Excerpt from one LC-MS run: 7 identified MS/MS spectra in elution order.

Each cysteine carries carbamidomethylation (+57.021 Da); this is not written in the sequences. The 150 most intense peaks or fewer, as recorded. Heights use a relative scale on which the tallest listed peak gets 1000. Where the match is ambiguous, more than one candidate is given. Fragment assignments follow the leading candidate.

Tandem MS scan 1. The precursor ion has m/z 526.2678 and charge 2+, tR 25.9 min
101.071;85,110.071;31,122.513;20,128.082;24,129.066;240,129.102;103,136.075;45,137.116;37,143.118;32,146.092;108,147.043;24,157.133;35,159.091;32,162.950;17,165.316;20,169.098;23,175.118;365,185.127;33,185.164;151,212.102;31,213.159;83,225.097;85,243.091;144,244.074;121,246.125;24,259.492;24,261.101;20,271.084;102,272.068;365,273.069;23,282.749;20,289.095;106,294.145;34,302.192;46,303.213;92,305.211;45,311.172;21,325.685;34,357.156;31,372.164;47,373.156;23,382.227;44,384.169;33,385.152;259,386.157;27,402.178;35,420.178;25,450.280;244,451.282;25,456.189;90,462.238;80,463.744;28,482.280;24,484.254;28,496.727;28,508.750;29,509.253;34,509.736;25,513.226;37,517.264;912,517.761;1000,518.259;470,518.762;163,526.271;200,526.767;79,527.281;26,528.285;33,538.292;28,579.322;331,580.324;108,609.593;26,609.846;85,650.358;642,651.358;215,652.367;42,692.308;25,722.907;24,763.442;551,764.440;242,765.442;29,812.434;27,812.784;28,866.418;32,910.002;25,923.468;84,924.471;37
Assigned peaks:
p-H2O^2+i: 517.76
p-H2O^2: 517.26
y5: 650.36
y6: 763.44
p-H2O^2+2i: 518.26
y1: 175.12
b2-NH3: 272.07
y4: 579.32
b3-NH3: 385.15
y3: 450.28
y6+i: 764.44
y5+i: 651.36
p^2: 526.27
p-H2O^2+3i: 518.76
y4+i: 580.32
b2: 289.10
b2-H2O: 271.08
y2: 303.21
b4-NH3: 456.19
a1: 101.07
y7: 923.47
y7^2: 462.24
y6^2: 382.23
y5+2i: 652.37
y7+i: 924.47
int LA-CO: 157.13
b3: 402.18
y5^2: 325.69
int LA: 185.13
b3-H2O: 384.17
y6+2i: 765.44
b3-NH3+i: 386.16
y3+i: 451.28
b2-NH3+i: 273.07
a2: 261.10
Best hit: QCLAEFKR
Match confidence: 99%
Elemental formula: C45H74N14O13S; Mass error: -6.7 ppm; Share of listed intensity explained: 75%; Cleavages seen: 7 of 7; Protein's organism: Homo sapiens; Neutral mass: 1050.521 Da

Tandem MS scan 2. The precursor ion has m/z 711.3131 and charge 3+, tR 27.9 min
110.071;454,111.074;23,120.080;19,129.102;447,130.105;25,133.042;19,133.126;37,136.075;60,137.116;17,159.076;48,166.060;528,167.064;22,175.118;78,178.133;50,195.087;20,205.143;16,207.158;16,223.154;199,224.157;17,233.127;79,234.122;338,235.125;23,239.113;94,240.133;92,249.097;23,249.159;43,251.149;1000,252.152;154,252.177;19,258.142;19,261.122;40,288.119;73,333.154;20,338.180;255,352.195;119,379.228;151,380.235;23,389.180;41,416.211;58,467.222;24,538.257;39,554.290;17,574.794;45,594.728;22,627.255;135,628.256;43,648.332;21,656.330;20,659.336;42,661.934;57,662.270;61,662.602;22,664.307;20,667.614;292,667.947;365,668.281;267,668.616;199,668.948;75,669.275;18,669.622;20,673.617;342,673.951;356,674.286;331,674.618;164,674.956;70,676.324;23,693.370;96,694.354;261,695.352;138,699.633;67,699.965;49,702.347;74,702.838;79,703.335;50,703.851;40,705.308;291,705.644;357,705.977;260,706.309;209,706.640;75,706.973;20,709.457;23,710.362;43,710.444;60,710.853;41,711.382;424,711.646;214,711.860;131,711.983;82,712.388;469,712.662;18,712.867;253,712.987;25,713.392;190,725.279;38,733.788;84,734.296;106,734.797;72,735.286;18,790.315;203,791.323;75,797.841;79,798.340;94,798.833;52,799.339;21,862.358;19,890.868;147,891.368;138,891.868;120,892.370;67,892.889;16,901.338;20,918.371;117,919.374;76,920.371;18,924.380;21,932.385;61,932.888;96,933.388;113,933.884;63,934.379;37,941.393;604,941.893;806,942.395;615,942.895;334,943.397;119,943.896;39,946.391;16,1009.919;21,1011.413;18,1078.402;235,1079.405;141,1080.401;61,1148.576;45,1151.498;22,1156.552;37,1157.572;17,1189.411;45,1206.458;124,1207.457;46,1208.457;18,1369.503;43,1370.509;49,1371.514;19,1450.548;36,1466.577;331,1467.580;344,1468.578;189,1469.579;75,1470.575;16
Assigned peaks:
b2: 251.15
y14^2+i: 941.89
y14^2+2i: 942.40
y14^2: 941.39
imm(H): 110.07
p-H2O^3+i: 705.64
y15^3+i: 673.95
y10+i: 1467.58
y15^3: 673.62
y14^2+3i: 942.90
y15^3+2i: 674.29
y10: 1466.58
p-H2O^3: 705.31
p-H2O^3+2i: 705.98
y2: 338.18
y7: 1078.40
p-H2O^3+3i: 706.31
y5: 790.32
a2: 223.15
y10+2i: 1468.58
y15^3+3i: 674.62
b2+i: 252.15
y13^2: 890.87
y7+i: 1079.41
y13^2+i: 891.37
y4: 627.26
y8: 1206.46
y13^2+2i: 891.87
b3: 352.20
y6: 918.37
y14-NH3^2+i: 933.39
y10^2+i: 734.30
y14-NH3^2: 932.89
int HT: 239.11
y11^2+i: 798.34
int EK-H2O: 240.13
y10^2: 733.79
y11^2: 797.84
int PY-CO: 233.13
y1: 175.12
y6+i: 919.37
y5+i: 791.32
y10+3i: 1469.58
int TGE: 288.12
y10^2+2i: 734.80
y13^2+3i: 892.37
y14-NH3^2+2i: 933.88
y14-H2O^2: 932.39
y7+2i: 1080.40
imm(Y): 136.08
int TGEK: 416.21
int TG: 159.08
y8+i: 1207.46
y4+i: 628.26
int PYQ: 389.18
int PY: 261.12
b5: 538.26
y10-NH3^2: 725.28
y14-NH3^2+3i: 934.38
y3: 467.22
imm(H)+i: 111.07
y8-H2O^2: 594.73
y15^2: 1009.92
y6-NH3: 901.34
imm(C(cam)): 133.04
y12^2: 862.36
int EK: 258.14
y6+2i: 920.37
y8+2i: 1208.46
a2+i: 224.16
Best hit: IHTGEKPYQCQYCEYR
Match confidence: 99%
Elemental formula: C92H134N26O29S2; Mass error: -3.6 ppm; Share of listed intensity explained: 62%; Cleavages seen: 14 of 15; Neutral mass: 2130.917 Da

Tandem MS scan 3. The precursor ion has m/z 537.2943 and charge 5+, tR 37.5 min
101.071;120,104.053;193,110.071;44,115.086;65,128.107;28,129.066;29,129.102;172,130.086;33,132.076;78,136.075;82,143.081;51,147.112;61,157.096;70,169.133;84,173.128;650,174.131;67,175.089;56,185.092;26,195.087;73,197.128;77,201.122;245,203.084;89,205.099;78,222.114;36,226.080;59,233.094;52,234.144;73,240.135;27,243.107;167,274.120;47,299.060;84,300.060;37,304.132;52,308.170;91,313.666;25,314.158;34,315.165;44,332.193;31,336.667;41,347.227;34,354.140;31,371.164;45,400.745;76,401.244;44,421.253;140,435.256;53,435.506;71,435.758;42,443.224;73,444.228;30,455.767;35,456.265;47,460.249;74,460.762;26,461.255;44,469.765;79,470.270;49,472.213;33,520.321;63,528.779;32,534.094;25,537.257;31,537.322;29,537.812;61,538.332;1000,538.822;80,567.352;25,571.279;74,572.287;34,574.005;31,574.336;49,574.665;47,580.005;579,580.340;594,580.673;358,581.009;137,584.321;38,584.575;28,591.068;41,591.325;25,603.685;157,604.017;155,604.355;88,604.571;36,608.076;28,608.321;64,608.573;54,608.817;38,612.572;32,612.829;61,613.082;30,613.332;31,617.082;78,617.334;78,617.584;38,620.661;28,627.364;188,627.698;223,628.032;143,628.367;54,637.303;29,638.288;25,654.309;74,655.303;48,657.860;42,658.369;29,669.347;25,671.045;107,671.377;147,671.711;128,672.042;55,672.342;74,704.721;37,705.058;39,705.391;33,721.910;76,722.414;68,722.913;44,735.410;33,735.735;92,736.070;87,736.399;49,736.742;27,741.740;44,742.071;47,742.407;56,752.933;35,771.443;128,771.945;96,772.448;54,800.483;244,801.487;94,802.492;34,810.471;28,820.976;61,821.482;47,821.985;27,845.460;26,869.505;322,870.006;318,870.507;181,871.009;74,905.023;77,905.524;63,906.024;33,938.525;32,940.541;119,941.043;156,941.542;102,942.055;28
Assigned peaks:
a2: 173.13
y15^3+i: 580.34
y15^3: 580.01
y15^3+2i: 580.67
y15^2: 869.51
y15^2+i: 870.01
b2: 201.12
y7: 800.48
y17^3+i: 627.70
imm(M): 104.05
y17^3: 627.36
y15^2+2i: 870.51
y1-H2O: 129.10
int NQ: 243.11
y16^3: 603.69
y17^2+i: 941.04
y16^3+i: 604.02
y18^3+i: 671.38
y17^3+2i: 628.03
y15^3+3i: 581.01
y18^3+2i: 671.71
y13^2: 771.44
imm(Q): 101.07
y17^2: 940.54
y18^3: 671.05
y17^2+2i: 941.54
y13^2+i: 771.95
y7+i: 801.49
int MA: 203.08
y16^3+2i: 604.36
int PV-CO: 169.13
int TM-CO: 205.10
int PV: 197.13
y16^2: 905.02
y7^2: 400.75
y12^2: 721.91
y15^2+3i: 871.01
b5: 571.28
y2: 234.14
b4: 443.22
y12^2+i: 722.41
a2+i: 174.13
int AA-CO: 115.09
y16^2+i: 905.52
y14^2: 820.98
y1: 147.11
int MA-CO: 175.09
y18^3+3i: 672.04
y17^3+3i: 628.37
y13^2+2i: 772.45
int TMA: 304.13
int TM: 233.09
int AA: 143.08
b6-NH3: 655.30
int MAA: 274.12
y8-NH3^2: 456.27
y14^2+i: 821.48
int NQQ: 371.16
y7^2+i: 401.24
b3: 315.17
y12^2+2i: 722.91
y11^2: 657.86
y19^3+i: 705.06
y19^3: 704.72
y8-H2O^2: 455.77
y7+2i: 802.49
y3: 347.23
b5+i: 572.29
y16^2+2i: 906.02
y19^3+2i: 705.39
int NQQT: 472.21
y1-NH3: 130.09
b4+i: 444.23
y14^2+2i: 821.99
int AAP: 240.14
Best hit: TVNQQTMAAPVVKEEKQPEKVISK
Match confidence: 99%
Elemental formula: C116H200N32O38S; Mass error: -2.6 ppm; Share of listed intensity explained: 66%; Cleavages seen: 16 of 23; Protein's organism: Homo sapiens; Neutral mass: 2681.435 Da

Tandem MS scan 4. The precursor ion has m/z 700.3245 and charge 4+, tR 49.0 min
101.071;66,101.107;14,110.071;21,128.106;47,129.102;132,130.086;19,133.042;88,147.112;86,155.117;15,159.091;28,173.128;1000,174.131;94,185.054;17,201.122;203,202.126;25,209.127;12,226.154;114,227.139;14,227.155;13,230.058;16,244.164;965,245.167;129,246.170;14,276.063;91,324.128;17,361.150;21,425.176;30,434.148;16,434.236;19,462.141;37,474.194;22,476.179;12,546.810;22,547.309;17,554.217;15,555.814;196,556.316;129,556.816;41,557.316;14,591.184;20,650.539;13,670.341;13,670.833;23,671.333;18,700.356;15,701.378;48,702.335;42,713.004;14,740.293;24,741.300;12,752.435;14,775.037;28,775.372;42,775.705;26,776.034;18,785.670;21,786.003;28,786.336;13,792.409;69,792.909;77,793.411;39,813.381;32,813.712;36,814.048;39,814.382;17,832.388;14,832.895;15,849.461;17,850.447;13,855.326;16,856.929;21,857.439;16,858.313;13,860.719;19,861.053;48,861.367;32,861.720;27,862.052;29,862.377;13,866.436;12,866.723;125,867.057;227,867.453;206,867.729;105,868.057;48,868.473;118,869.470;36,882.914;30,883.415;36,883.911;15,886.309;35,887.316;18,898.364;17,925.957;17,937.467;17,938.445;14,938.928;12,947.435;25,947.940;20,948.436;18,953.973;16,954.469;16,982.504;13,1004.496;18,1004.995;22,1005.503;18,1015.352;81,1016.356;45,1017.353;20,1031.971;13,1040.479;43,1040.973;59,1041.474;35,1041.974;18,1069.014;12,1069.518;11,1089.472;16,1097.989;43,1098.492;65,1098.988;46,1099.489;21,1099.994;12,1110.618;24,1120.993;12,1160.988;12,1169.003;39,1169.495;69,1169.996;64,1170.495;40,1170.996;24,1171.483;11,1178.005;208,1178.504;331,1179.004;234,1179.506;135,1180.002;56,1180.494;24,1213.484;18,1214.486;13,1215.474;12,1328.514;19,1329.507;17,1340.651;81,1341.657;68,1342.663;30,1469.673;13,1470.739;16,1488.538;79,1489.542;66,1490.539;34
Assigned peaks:
a2: 173.13
y2: 244.16
y22^3+i: 867.06
b2: 201.12
y10^2: 555.81
y1-H2O: 129.10
y10^2+i: 556.32
y2+i: 245.17
y22^3: 866.72
y2-H2O: 226.15
a2+i: 174.13
int CD: 276.06
imm(C(cam)): 133.04
y1: 147.11
y14^2+i: 792.91
y14^2: 792.41
y20^3+i: 775.37
y10^2+2i: 556.82
y14^2+2i: 793.41
y21^3+2i: 814.05
int CDW: 462.14
y21^3+i: 813.71
y21^3: 813.38
int ETGH: 425.18
imm(W): 159.09
y20^3: 775.04
y20^3+2i: 775.71
b2+i: 202.13
y10: 1110.62
int WETG: 474.19
y18^2+i: 1005.00
y10-H2O^2: 546.81
y15^2: 856.93
b3: 361.15
imm(H): 110.07
int CDWE: 591.18
y1-NH3: 130.09
y18^2+2i: 1005.50
y18^2: 1004.50
y20^3+3i: 776.03
y21^3+3i: 814.38
y10-H2O^2+i: 547.31
int GHE: 324.13
y17^2+i: 954.47
y17^2: 953.97
imm(K): 101.11
y2+2i: 246.17
y2-NH3: 227.14
y10^2+3i: 557.32
y2-H2O+i: 227.16
b10: 1215.47
y19^2: 1069.01
b4: 476.18
y19^2+i: 1069.52
Best hit: TVCDWETGHEPFNDPALRGEKDPK
Match confidence: 99%
Elemental formula: C121H180N34O41S; Mass error: -2.7 ppm; Share of listed intensity explained: 54%; Cleavages seen: 11 of 23; Protein's organism: Homo sapiens; Neutral mass: 2797.269 Da

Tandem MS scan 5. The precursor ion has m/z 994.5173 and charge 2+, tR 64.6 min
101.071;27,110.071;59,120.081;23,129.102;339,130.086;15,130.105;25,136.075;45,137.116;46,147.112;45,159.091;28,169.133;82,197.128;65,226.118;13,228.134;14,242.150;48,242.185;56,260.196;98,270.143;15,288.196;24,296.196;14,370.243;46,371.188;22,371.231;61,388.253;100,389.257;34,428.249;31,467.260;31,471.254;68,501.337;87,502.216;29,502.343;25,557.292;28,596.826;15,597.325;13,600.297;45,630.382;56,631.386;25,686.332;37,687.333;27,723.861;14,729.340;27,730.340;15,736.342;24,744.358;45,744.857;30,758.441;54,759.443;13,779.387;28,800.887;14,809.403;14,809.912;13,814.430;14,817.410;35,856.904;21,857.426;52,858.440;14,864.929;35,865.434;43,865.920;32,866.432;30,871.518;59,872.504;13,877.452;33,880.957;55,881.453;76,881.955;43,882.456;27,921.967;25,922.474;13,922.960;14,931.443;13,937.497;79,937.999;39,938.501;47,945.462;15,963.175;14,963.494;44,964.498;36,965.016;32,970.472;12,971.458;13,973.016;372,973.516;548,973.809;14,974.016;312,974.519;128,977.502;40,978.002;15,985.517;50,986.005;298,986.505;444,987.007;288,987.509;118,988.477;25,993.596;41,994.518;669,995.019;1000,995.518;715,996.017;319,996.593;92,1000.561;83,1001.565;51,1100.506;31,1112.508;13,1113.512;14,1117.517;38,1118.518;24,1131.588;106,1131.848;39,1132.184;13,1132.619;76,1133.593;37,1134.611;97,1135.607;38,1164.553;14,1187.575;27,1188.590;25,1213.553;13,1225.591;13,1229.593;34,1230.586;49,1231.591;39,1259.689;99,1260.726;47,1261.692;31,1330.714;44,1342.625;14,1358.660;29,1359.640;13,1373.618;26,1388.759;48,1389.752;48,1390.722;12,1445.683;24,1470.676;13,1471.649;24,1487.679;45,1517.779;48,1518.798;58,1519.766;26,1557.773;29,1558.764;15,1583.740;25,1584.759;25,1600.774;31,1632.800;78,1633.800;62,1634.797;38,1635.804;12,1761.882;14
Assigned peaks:
p^2+i: 995.02
p^2+2i: 995.52
p^2: 994.52
p-NH3^2+i: 986.51
y1-H2O: 129.10
p^2+3i: 996.02
p-NH3^2: 986.01
p-NH3^2+2i: 987.01
p-NH3^2+3i: 987.51
y9: 1131.59
y3: 388.25
y10: 1259.69
y2: 260.20
y4: 501.34
y8: 1000.56
y15^2: 937.50
y13: 1632.80
y14^2+i: 881.45
b4: 471.25
y13+i: 1633.80
y3-NH3: 371.23
y7: 871.52
y2-H2O: 242.19
y5: 630.38
y14^2: 880.96
y6: 758.44
b7: 857.43
y8+i: 1001.57
p-H2O^2: 985.52
b10: 1230.59
y12: 1517.78
y11+i: 1389.75
y11: 1388.76
y15^2+2i: 938.50
y3-H2O: 370.24
y1: 147.11
b12^2: 744.36
b12: 1487.68
b5: 600.30
b14^2+i: 865.43
y14^2+2i: 881.96
y15^2+i: 938.00
b10+i: 1231.59
y13+2i: 1634.80
b9: 1117.52
b14^2: 864.93
y3+i: 389.26
b9-NH3: 1100.51
b13: 1600.77
b12^2+i: 744.86
int KDEE: 502.22
b11: 1358.66
y9-H2O^2: 557.29
b6: 729.34
y14^2+3i: 882.46
imm(Q): 101.07
y1-H2O+i: 130.11
y4+i: 502.34
b13-NH3: 1583.74
y5+i: 631.39
b8: 988.48
b9+i: 1118.52
int ELQ: 371.19
b6+i: 730.34
y1-NH3: 130.09
b2: 228.13
b13^2: 800.89
b8-NH3: 971.46
b12-NH3: 1470.68
y6+i: 759.44
b10-NH3: 1213.55
y13+3i: 1635.80
b8-H2O: 970.47
Best hit: [+43.0058]-ALKDEEKMELQEIQLK
Match confidence: 99%
Elemental formula: C85H146N22O30S; Mass error: -4.8 ppm; Share of listed intensity explained: 66%; Cleavages seen: 15 of 15; Protein's organism: Homo sapiens; Neutral mass: 1987.020 Da

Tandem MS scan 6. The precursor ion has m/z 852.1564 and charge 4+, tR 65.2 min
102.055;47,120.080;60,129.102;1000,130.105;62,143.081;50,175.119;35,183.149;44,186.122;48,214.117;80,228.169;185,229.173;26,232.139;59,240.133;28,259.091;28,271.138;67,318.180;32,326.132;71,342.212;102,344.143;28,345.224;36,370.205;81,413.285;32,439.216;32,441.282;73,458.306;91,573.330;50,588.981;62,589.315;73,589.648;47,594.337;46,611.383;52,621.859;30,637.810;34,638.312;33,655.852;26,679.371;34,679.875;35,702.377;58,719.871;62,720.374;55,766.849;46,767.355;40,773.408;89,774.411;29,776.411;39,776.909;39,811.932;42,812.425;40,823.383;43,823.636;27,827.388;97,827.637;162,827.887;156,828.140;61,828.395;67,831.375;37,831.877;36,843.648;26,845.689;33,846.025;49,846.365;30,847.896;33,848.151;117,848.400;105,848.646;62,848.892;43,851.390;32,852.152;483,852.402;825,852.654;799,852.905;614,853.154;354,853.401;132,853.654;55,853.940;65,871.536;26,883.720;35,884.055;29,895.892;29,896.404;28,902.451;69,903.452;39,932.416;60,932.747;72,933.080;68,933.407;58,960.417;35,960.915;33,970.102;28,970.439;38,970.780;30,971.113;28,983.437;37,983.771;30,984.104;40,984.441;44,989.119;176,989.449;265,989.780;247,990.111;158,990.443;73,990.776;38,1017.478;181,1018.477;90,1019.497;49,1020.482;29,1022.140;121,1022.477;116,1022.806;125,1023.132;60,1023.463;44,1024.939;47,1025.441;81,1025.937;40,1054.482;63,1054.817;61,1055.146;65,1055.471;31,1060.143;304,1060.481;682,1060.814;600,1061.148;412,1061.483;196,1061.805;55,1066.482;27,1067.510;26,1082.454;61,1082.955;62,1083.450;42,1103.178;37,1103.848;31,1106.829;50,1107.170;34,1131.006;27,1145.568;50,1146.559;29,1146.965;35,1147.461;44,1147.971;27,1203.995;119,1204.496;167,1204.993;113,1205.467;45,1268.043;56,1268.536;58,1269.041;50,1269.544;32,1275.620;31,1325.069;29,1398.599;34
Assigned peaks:
p^4+i: 852.40
p^4+2i: 852.65
y27^3+i: 1060.48
p^4+3i: 852.91
y27^3+2i: 1060.81
p^4: 852.15
y27^3+3i: 1061.15
y27^3: 1060.14
y25^3+i: 989.45
y25^3+2i: 989.78
b2: 228.17
y9: 1017.48
y25^3: 989.12
y20^2+i: 1204.50
y28^4+i: 827.64
y25^3+3i: 990.11
y28^4+2i: 827.89
y26^3+2i: 1022.81
y26^3: 1022.14
y20^2: 1204.00
p-NH3^4+i: 848.15
y26^3+i: 1022.48
y20^2+2i: 1204.99
p-NH3^4+2i: 848.40
b3: 342.21
y28^4: 827.39
y4: 458.31
y9+i: 1018.48
y7: 773.41
y17^2+i: 1025.44
b4: 441.28
y23^3+i: 932.75
y8: 902.45
y23^3+2i: 933.08
int NVG: 271.14
y18^2+i: 1082.96
p-NH3^4+3i: 848.65
y18^2: 1082.45
y28^4+3i: 828.14
imm(F): 120.08
y23^3: 932.42
y26^3+3i: 1023.13
y2: 232.14
y21^2+i: 1268.54
y23^3+3i: 933.41
y6: 702.38
y21^2: 1268.04
b6: 611.38
y5: 573.33
y10: 1145.57
y21^2+2i: 1269.04
y21^3+i: 846.03
y17^2: 1024.94
imm(E): 102.06
y13^2: 766.85
b25^3+3i: 984.44
y19^2+i: 1147.46
y18^2+2i: 1083.45
y13^2+i: 767.36
y17^2+2i: 1025.94
b25^3+2i: 984.10
y8+i: 903.45
y24^3+i: 970.44
b25^3: 983.44
y14^2: 831.38
y14^2+i: 831.88
y3: 345.22
b12^2+i: 679.88
y19^2: 1146.97
y1: 175.12
y16^2: 960.42
y11^2: 637.81
b12^2: 679.37
y11^2+i: 638.31
y21^3: 845.69
p-NH3^4: 847.90
y16^2+i: 960.92
int GIF: 318.18
y21^2+3i: 1269.54
a4: 413.29
b11^2: 621.86
b25^3+i: 983.77
y24^3+2i: 970.78
y21^3+2i: 846.37
y7+i: 774.41
y15^2: 895.89
y24^3+3i: 971.11
y24^3: 970.10
y19^2+2i: 1147.97
b19^2: 1131.01
b18^2: 1066.48
b8: 871.54
b2+i: 229.17
Best hit: VKNVGIFLKNEDEEEEEEEKDEAEDLLGR
Match confidence: 99%
Elemental formula: C144H229N37O58; Mass error: -4.2 ppm; Share of listed intensity explained: 72%; Cleavages seen: 26 of 28; Protein's organism: Homo sapiens; Neutral mass: 3404.596 Da

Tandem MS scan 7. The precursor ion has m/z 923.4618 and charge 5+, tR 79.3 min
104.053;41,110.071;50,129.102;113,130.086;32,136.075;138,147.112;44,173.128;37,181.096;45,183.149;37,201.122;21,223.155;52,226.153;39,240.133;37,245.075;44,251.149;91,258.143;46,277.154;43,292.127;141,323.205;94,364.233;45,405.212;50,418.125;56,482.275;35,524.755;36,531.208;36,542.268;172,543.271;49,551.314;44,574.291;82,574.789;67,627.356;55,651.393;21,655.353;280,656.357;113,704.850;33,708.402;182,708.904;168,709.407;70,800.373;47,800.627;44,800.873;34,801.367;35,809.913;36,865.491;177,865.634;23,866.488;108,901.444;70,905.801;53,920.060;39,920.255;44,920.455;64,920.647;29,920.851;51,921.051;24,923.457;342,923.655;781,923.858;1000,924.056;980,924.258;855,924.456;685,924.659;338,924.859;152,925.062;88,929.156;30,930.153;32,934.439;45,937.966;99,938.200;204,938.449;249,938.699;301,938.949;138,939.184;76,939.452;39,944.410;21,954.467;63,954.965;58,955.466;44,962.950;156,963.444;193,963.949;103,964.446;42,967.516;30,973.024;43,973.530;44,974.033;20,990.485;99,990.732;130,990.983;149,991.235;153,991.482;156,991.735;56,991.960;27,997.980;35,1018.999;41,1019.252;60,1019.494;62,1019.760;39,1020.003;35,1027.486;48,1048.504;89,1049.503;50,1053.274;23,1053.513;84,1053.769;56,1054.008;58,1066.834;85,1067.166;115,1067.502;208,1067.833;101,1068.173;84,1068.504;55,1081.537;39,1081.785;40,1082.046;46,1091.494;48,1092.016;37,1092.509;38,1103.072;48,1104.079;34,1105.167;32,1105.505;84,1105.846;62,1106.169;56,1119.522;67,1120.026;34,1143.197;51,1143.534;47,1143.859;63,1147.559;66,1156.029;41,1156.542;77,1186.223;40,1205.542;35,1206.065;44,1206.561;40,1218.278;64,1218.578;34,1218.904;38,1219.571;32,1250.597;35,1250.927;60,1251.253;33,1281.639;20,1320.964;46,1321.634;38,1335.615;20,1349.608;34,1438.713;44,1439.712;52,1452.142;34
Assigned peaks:
p^5+2i: 923.86
p^5+3i: 924.06
p^5+i: 923.66
p^5: 923.46
b5: 655.35
y28^3+2i: 1067.50
y17^2+i: 963.44
b12^2: 708.40
b7: 865.49
b4: 542.27
b12^2+i: 708.90
y17^2: 962.95
b2: 292.13
imm(Y): 136.08
y28^3+i: 1067.17
b5+i: 656.36
y1-H2O: 129.10
b7+i: 866.49
y17^2+2i: 963.95
y28^3+3i: 1067.83
int PPK: 323.21
y9: 1048.50
y28^3: 1066.83
y29^3+i: 1105.51
y10^2: 574.29
b12^2+2i: 709.41
y10^2+i: 574.79
y10: 1147.56
p-NH3^5+2i: 920.46
y29^3+2i: 1105.85
a5: 627.36
y9+i: 1049.50
b3: 405.21
imm(H): 110.07
b4+i: 543.27
y2-H2O: 258.14
int IHI: 364.23
p-NH3^5+i: 920.26
b17^2+i: 973.53
y1: 147.11
int PPKID: 551.31
b17^2: 973.02
y17^2+3i: 964.45
imm(M): 104.05
y20^2: 1156.03
p-NH3^5: 920.06
y9^2: 524.76
y1-NH3: 130.09
y29^3: 1105.17
b17^2+2i: 974.03
Best hit: YQIHIPLPPKIDPTVTMMQVEEKPDVTYSDVGGCKEQIEK
Match confidence: 90%
Elemental formula: C204H326N50O65S3; Mass error: -3.8 ppm; Share of listed intensity explained: 49%; Cleavages seen: 13 of 39; Protein's organism: Homo sapiens; Neutral mass: 4612.273 Da

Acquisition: The sample under study is from Homo sapiens. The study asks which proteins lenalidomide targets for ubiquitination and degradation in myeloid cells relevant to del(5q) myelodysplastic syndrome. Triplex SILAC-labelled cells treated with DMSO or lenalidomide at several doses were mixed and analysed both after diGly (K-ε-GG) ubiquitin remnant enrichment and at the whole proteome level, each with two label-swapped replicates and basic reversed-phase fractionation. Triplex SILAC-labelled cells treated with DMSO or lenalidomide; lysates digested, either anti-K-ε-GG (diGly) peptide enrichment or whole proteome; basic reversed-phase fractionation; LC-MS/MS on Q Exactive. Experimental condition: extract: whole proteome; method: triplex SILAC (light/medium/heavy), basic reversed-phase fractionation, Q Exactive; silac mix: light lenalidomide 1 uM, medium lenalidomide 10 uM, heavy DMSO; fraction: 19. The proteins had been digested by trypsin. These are HCD spectra.